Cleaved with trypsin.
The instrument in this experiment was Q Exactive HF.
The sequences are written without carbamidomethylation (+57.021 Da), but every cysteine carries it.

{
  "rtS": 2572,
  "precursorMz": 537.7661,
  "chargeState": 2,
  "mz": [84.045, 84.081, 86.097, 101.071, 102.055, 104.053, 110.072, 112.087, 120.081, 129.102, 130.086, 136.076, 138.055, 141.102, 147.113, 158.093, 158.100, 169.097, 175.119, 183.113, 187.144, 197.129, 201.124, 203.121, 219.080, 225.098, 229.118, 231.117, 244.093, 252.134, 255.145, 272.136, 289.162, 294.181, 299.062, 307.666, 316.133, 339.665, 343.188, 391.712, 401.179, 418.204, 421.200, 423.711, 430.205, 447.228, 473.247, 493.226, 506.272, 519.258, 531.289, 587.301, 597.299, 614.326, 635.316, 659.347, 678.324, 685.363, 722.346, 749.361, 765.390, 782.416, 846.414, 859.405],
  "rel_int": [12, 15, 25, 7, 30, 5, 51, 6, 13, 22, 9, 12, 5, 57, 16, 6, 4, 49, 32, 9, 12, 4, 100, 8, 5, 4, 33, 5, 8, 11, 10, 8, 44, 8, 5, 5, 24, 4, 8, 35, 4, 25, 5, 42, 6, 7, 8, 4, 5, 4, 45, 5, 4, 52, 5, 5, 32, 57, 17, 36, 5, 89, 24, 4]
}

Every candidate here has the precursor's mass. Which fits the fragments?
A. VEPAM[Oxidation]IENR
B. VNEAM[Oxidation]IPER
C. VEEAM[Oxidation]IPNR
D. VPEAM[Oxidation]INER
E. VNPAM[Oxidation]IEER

Candidate A: VEPAM[Oxidation]IENR.

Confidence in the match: 99%
Identified fragments:
| m/z | ion |
|---|---|
| 84.045 | immonium E-H2O |
| 86.097 | immonium L/I |
| 102.055 | immonium E |
| 104.053 | immonium M |
| 112.087 | immonium R-NH3 |
| 158.093 | y1-NH3 |
| 175.119 | y1 |
| 201.124 | a2 |
| 229.118 | b2 |
| 272.136 | y2-NH3 |
| 289.162 | y2 |
| 307.666 | y5-CH4SO^2 |
| 316.133 | PAM[Oxidation] internal |
| 339.665 | y5^2 |
| 391.712 | y7-CH4SO^2 |
| 401.179 | y3-NH3 |
| 418.204 | y3 |
| 423.711 | y7^2 |
| 531.289 | y4 |
| 614.326 | y5-CH4SO |
| 678.324 | y5 |
| 685.363 | y6-CH4SO |
| 749.361 | y6 |
| 782.416 | y7-CH4SO |
| 846.414 | y7 |